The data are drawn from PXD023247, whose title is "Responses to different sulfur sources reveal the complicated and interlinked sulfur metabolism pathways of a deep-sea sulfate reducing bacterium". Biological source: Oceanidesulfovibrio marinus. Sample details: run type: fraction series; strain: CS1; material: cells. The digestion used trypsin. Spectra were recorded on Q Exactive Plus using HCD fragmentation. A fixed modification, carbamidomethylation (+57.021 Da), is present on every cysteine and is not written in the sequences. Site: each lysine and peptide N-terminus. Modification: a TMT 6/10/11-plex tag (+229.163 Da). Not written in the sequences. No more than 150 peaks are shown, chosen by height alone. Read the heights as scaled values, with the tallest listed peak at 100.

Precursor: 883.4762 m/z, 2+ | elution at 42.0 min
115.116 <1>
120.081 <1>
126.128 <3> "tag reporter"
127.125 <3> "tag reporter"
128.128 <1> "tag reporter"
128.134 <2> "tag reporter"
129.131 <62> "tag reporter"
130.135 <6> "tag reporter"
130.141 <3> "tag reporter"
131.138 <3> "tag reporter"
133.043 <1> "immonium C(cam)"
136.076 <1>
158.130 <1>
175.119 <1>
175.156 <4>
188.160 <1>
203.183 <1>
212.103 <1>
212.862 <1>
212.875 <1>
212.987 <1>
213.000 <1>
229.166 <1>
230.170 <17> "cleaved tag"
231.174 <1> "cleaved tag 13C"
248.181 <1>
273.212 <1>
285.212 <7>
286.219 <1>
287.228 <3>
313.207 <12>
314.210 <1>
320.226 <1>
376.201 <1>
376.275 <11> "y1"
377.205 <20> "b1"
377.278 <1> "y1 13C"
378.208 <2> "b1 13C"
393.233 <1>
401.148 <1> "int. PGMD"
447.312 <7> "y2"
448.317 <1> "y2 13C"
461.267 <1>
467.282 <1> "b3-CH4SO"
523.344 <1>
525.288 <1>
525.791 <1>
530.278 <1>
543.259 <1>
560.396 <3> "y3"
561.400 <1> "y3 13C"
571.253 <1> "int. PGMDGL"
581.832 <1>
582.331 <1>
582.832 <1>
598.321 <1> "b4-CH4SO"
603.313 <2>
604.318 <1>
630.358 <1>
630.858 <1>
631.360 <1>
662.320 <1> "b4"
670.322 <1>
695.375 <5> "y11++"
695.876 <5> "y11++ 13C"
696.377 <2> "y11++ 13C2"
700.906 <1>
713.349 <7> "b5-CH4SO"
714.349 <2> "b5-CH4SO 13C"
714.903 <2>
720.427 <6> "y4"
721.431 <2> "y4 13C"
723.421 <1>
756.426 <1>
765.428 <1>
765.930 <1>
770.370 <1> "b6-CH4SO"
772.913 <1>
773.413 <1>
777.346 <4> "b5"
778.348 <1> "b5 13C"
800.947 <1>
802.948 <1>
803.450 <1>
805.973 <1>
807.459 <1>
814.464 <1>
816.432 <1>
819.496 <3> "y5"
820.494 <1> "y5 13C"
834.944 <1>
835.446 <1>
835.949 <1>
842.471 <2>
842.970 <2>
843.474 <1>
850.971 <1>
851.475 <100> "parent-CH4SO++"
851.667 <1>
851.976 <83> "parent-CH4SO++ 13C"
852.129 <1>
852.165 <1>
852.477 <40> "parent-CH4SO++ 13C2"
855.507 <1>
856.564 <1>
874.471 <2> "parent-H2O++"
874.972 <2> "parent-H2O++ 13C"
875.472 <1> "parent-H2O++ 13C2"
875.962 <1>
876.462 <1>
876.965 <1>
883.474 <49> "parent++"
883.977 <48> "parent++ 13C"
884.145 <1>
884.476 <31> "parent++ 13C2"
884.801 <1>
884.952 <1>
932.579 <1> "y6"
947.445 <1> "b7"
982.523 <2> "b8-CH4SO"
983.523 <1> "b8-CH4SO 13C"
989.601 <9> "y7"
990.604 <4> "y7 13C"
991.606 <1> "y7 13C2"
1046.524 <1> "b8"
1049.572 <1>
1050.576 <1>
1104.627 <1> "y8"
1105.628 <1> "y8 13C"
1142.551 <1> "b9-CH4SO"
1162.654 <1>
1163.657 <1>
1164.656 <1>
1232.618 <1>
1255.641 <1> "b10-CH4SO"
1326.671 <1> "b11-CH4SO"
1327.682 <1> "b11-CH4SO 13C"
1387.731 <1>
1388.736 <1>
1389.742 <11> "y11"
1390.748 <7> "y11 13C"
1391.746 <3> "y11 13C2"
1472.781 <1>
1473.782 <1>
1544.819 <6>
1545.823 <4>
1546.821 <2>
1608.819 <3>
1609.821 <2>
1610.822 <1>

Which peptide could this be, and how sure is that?
M(ox)PGMDGLVCIAK
Chance of being right: 99%

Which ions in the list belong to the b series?
b1, b4, b5, b7 and b8.